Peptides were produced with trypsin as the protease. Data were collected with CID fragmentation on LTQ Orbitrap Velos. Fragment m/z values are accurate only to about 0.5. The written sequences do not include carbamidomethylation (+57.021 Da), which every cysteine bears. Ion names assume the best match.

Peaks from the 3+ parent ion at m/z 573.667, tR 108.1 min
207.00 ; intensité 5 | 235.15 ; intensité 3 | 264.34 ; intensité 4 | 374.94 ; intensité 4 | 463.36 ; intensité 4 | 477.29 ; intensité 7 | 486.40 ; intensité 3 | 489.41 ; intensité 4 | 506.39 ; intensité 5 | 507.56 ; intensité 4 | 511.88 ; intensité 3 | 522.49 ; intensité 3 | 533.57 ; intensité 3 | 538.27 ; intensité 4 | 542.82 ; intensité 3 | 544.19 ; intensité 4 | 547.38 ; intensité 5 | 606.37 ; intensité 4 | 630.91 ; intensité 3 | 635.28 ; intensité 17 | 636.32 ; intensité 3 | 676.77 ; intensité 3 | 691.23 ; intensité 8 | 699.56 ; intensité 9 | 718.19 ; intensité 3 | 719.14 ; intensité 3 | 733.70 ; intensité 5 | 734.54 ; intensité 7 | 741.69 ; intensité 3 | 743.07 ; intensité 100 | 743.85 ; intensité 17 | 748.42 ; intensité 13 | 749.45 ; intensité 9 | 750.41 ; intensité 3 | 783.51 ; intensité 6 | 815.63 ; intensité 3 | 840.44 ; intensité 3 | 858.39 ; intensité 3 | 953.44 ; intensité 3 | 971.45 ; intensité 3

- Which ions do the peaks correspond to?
    264.34 y2 +LK[Label:2H(4)]
  506.39 y4 +LE
  635.28 y5 +E
  748.42 y6 +I
  699.56 y11++
  743.07 y12++ +S
  235.15 b2 +AY
  858.39 b7
  971.45 b8 +I
  542.82 b9++ +I
  840.44 b7-H2O
  636.32 y5 iso1

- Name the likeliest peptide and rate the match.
  AYSFK[Label:2H(4)]EQIIELELK[Label:2H(4)] (very high, 99%)

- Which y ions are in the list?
  y2, y4, y5, y6, y11 and y12.

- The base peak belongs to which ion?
  At m/z 743.07 the ion is y12++, which denotes the last 12 residues (SFKEQIIELELK), charge 2+.

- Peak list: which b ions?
  b2, b7, b8 and b9.

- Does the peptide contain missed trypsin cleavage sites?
  None were missed.